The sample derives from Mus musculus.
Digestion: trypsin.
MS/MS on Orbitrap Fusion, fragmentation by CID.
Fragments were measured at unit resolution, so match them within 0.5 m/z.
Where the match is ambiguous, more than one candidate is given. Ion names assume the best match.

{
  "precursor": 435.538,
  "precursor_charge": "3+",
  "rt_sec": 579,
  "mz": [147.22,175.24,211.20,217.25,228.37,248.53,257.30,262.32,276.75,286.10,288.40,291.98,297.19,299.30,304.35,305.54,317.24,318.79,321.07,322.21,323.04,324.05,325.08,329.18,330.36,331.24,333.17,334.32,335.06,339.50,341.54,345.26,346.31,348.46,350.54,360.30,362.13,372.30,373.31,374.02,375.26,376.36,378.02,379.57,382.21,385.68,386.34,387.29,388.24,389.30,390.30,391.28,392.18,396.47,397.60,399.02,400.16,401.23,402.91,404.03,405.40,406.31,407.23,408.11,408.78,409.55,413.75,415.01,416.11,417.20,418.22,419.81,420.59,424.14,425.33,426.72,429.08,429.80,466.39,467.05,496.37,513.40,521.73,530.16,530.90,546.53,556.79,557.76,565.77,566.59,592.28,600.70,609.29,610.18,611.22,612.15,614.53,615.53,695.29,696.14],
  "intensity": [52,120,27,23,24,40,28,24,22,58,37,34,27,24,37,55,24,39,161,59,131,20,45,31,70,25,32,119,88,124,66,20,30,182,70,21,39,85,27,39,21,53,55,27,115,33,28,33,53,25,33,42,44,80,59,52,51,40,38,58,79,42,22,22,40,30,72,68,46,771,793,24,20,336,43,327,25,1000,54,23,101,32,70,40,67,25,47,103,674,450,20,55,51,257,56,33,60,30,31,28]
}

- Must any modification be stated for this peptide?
  Yes, the following: oxidation on M10.

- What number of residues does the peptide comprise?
  12 residues.

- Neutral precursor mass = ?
  Multiplying (m/z − 1.00728) by 3 gives a neutral mass of 1303.592 Da.

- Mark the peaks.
  262.32 is y2 +SR, 496.37 is y4 +SM[Oxidation], 610.18 is y5 +N, 348.46 is b7^2, 339.50 is b7-H2O^2, 175.24 is y1 or b2, 565.77 is b11^2 or y10^2, 429.80 is precursor-H2O^3, 611.22 is y5+i

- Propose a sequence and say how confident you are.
  SSAQHALNSM[Oxidation]SR
Confidence: confident, 99%

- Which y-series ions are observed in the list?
  y2, y4 and y5.

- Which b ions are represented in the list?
  b7.

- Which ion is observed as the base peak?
  m/z 429.80 is due to precursor-H2O^3, that is, the whole peptide after loss of water.

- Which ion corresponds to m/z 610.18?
  m/z 610.18 is assigned as y5, that is, the last 5 residues (NSMSR), charge 1+.